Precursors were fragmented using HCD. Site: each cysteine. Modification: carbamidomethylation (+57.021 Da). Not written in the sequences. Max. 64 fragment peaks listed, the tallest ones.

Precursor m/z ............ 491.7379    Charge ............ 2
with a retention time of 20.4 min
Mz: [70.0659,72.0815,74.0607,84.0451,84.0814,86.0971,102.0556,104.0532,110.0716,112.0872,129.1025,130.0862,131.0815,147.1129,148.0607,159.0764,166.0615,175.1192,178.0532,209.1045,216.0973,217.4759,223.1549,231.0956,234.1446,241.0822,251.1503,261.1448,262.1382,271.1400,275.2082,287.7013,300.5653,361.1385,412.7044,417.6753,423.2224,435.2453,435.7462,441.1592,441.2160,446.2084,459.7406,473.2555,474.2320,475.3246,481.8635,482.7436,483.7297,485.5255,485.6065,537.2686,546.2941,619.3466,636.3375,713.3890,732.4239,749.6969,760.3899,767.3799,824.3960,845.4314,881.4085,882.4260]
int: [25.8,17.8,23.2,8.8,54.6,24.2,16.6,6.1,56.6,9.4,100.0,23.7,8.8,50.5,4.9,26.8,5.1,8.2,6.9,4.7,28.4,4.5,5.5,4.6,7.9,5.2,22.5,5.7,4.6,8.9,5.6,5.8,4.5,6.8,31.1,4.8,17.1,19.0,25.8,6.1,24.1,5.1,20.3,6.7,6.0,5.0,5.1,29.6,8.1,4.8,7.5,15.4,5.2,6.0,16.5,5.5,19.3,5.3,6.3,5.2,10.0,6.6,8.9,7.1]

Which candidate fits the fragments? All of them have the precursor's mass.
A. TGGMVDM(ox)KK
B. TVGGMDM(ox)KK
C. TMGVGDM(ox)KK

A, that is, TGGMVDM(ox)KK.

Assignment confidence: 99%
Interpreted peaks: 129.1025 = y1-H2O, 84.0814 = Imm-K-NH3, 147.1129 = y1, 412.7044 = y7^2, 216.0973 = b3, 159.0764 = b2, 441.2160 = y8^2, 130.0862 = y1-NH3, 74.0607 = a1, 459.7406 = prec-CH4SO^2, 72.0815 = Imm-V, 636.3375 = y5, 537.2686 = y4, 824.3960 = y7, 881.4085 = y8, 131.0815 = a2, 104.0532 = Imm-M, 275.2082 = y2, 767.3799 = y6, 446.2084 = b5